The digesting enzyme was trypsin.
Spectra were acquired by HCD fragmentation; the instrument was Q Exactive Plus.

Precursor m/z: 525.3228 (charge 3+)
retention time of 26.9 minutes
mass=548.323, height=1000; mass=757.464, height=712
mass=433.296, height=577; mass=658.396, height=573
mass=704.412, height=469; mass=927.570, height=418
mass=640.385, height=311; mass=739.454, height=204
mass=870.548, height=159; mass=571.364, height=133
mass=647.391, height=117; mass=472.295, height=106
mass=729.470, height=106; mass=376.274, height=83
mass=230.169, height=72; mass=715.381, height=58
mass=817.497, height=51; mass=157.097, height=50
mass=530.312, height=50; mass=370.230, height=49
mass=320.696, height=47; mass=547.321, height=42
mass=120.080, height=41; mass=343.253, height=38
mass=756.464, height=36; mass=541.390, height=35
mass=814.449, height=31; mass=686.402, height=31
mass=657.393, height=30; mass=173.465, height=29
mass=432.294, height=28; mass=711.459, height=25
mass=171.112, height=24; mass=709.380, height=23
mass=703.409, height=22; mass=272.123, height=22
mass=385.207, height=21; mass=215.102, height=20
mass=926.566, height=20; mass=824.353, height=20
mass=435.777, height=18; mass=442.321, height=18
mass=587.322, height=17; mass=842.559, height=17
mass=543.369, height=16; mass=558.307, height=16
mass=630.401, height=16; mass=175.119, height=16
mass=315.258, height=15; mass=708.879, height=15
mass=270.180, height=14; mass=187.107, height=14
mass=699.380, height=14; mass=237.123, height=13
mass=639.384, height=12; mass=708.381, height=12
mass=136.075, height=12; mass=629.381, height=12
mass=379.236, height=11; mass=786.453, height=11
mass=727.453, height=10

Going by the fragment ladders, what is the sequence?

Charge 3+ and m/z 525.3228 put the neutral mass of the precursor at 1572.947 Da.

y-ion series, C-terminus onward, starting at 19.018 (water plus a proton):
y1 376.274: +357.256 = K(+229.16)
y2 433.296: +57.022 = G
y3 548.323: +115.027 = D
y4 647.391: +99.068 = V
y5 704.412: +57.021 = G
y6 817.497: +113.085 = L/I
Remaining mass between the last y ion and MH+: 756.46 = a gap of unknown composition

Reading the b ions from the N-terminus, with a proton (1.007) as the start:
b1 343.253: +342.246 = L/I with the terminal +229.16
b2 472.295: +129.042 = E
b3 571.364: +99.069 = V
b4 658.396: +87.032 = S
b5 757.464: +99.068 = V
b6 870.548: +113.084 = L/I
b7 927.570: +57.022 = G

The matching sequence is [+229.1629]-IEVSVLGVDGK[+229.1629], which has a calculated mass of 1572.949 Da. Note that the steps do not separate L from I.

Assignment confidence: 0.99
Ion assignments: 548.323 = y3 | 757.464 = b5 | 433.296 = y2 | 658.396 = b4 | 704.412 = y5 | 927.570 = b7 | 640.385 = b4-18 | 739.454 = b5-18 | 870.548 = b6 | 571.364 = b3 | 647.391 = y4 | 472.295 = b2 | 729.470 = a5 | 376.274 = y1 | 230.169 = tag ion | 817.497 = y6 | 157.097 = internal GV | 530.312 = y3-18 | 343.253 = b1 | 686.402 = y5-18 | 171.112 = internal LG | 272.123 = internal GVD | 385.207 = internal LGVD | 215.102 = internal VD | 842.559 = a6 | 543.369 = a3 | 630.401 = a4 | 315.258 = a1 | 270.180 = internal VLG | 187.107 = internal VS | 629.381 = y4-18